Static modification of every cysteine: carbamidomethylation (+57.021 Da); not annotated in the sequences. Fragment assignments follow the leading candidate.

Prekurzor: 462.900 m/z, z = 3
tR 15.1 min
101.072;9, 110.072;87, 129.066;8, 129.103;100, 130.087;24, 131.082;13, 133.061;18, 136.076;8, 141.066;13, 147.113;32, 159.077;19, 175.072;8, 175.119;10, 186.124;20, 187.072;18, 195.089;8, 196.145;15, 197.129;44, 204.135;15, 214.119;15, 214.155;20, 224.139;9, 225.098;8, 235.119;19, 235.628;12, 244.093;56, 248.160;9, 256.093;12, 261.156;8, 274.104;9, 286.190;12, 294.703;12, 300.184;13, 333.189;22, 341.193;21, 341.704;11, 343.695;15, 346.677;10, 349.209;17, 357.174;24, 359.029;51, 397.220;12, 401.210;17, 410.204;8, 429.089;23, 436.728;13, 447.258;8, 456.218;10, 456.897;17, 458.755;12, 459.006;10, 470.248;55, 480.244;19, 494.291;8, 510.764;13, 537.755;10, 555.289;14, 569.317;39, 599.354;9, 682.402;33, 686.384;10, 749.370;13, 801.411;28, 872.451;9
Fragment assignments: 147.113 -> y1 | 248.160 -> y2 | 349.209 -> y3 | 599.354 -> y5 | 686.384 -> y6 | 343.695 -> y6++ | 801.411 -> y7 | 401.210 -> y7++ | 872.451 -> y8 | 436.728 -> y8++ | 480.244 -> y9++ | 537.755 -> y10++ | 129.103 -> y1-H2O | 130.087 -> y1-NH3 | 224.139 -> b2-H2O | 410.204 -> b4-H2O | 101.072 -> a1 | 214.155 -> a2 | 456.897 -> precursor-H2O+++ | 256.093 -> internal ADS-H2O | 274.104 -> internal ADS | 110.072 -> imm(H)
Sequence: QLADSAN[Deamidated]SHITTK [secure]
Modifications: deamidation on N7; Backbone bonds with an ion: 9 of 12; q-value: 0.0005; Source protein: Probable cytosol aminopeptidase (pepA, Q7MZ27); Taxon: Photorhabdus laumondii; Neutral mass: 1385.678 Da; Stretches of unproven order: Q1-A3, H9-I10

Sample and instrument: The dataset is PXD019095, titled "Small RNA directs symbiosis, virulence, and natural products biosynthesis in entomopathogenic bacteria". The sample originates from Photorhabdus laumondii. The study examines how the Hfq-dependent small RNA ArcZ controls specialized metabolite production in entomopathogenic bacteria by base-pairing with the mRNA of the repressor HexA. Label-free proteomics of bacterial cell pellets was used alongside transcriptomics to describe the regulon. Cleavage enzyme: trypsin. The mass spectrometer was Q Exactive.